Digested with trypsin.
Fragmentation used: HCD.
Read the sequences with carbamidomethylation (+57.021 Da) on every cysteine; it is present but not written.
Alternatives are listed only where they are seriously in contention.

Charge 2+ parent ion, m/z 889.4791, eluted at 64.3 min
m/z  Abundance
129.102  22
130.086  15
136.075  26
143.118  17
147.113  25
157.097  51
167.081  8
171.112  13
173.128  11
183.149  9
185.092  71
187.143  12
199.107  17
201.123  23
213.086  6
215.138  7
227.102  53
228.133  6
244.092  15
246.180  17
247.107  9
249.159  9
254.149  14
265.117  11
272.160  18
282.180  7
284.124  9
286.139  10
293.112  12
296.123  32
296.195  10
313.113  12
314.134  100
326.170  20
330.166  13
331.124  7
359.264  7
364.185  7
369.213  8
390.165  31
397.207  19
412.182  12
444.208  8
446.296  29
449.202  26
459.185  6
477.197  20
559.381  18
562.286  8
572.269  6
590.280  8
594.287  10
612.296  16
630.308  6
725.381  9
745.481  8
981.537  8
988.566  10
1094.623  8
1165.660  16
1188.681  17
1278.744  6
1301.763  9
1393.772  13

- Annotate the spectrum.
  * 147.113 = y1
* 246.180 = y2
* 359.264 = y3
* 446.296 = y4
* 559.381 = y5
* 745.481 = y7
* 988.566 = y9
* 1188.681 = y11
* 1301.763 = y12
* 185.092 = b2
* 314.134 = b3
* 477.197 = b4
* 590.280 = b5
* 129.102 = y1-H2O
* 130.086 = y1-NH3
* 167.081 = b2-H2O
* 296.123 = b3-H2O
* 459.185 = b4-H2O
* 572.269 = b5-H2O
* 157.097 = a2
* 286.139 = a3
* 449.202 = a4
* 562.286 = a5
* 173.128 = internal LS-CO
* 199.107 = internal PE-CO
* 201.123 = internal LS
* 227.102 = internal PE
* 228.133 = internal LN
* 244.092 = internal NE
* 265.117 = internal EY-CO
* 293.112 = internal EY
* 313.113 = internal NES-H2O
* 331.124 = internal NES
* 364.185 = internal YLS
* 390.165 = internal PEY
* 444.208 = internal SLNE
* 136.075 = imm(Y)

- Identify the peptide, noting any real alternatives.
  SPEYLSLNESVISLVK
How sure: 0.99